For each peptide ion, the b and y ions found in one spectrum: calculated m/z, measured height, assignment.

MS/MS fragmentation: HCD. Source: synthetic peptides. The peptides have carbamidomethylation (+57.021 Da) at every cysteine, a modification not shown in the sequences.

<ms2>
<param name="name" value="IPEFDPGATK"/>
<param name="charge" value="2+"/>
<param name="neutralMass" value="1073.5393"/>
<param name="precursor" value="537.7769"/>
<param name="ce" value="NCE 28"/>
<Mz>147.113 211.144 248.160 340.187 473.272 481.235 588.299 602.282 735.367 864.410 961.463</Mz>
<RelativeIntensity>2 4 2 2 28 100 2 7 9 12 10</RelativeIntensity>
<label>"y1" "b2" "y2" "b3" "y5" "y9 2+" "y6" "b5" "y7" "y8" "y9"</label>
</ms2>

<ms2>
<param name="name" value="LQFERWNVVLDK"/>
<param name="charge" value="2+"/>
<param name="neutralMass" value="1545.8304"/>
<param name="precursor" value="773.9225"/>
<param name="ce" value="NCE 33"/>
<Mz>147.113 242.150 262.140 375.224 389.218 430.724 474.292 487.746 537.280 573.361 586.814 653.351 674.362 687.404 717.380 860.441 873.483 974.484 1029.584 1073.553 1158.627 1172.621 1285.705 1305.695 1400.732</Mz>
<RelativeIntensity>55 40 100 77 2 2 32 36 43 6 6 5 13 4 8 5 3 42 5 66 5 86 43 20 44</RelativeIntensity>
<label>"y1" "b2" "y2" "y3" "b3" "b6 2+" "y4" "b7 2+" "b8 2+" "y5" "b9 2+" "y10 2+" "b5" "y6" "y11 2+" "b6" "y7" "b7" "y8" "b8" "y9" "b9" "b10" "y10" "b11"</label>
</ms2>

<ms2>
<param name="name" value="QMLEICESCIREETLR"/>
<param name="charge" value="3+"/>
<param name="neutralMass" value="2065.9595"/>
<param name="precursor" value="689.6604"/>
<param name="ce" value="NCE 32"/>
<Mz>175.119 260.106 373.190 389.251 518.293 538.779 582.296 646.817 647.336 726.832 783.374 847.895 904.438 969.958</Mz>
<RelativeIntensity>14 10 6 8 5 3 27 20 15 100 80 69 93 11</RelativeIntensity>
<label>"y1" "b2" "b3" "y3" "y4" "y8 2+" "y9 2+" "y10 2+" "y5" "y11 2+" "y12 2+" "y13 2+" "y14 2+" "y15 2+"</label>
</ms2>

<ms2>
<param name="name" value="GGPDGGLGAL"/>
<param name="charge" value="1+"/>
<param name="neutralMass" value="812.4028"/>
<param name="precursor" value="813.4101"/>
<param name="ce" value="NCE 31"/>
<Mz>132.102 203.139 212.103 260.160 327.130 373.245 384.151 430.266 441.173 487.287 554.257 611.278 682.315 699.367 756.389</Mz>
<RelativeIntensity>8 11 11 17 83 14 34 9 66 12 100 34 75 73 6</RelativeIntensity>
<label>"y1" "y2" "b3" "y3" "b4" "y4" "b5" "y5" "b6" "y6" "b7" "b8" "b9" "y8" "y9"</label>
</ms2>

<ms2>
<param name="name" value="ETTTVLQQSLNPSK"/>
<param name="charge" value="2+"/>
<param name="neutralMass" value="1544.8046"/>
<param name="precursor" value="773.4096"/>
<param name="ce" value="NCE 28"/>
<Mz>147.113 231.098 234.145 331.198 332.145 433.193 445.241 507.783 532.261 557.317 558.325 645.357 658.364 773.415 901.474 988.495 1014.558 1113.626 1214.674 1315.722</Mz>
<RelativeIntensity>5 6 6 66 2 7 27 3 10 2 8 29 3 97 50 2 100 23 13 5</RelativeIntensity>
<label>"y1" "b2" "y2" "y3" "b3" "b4" "y4" "y9 2+" "b5" "y10 2+" "y5" "y6" "y12 2+" "y7" "y8" "b9" "y9" "y10" "y11" "y12"</label>
</ms2>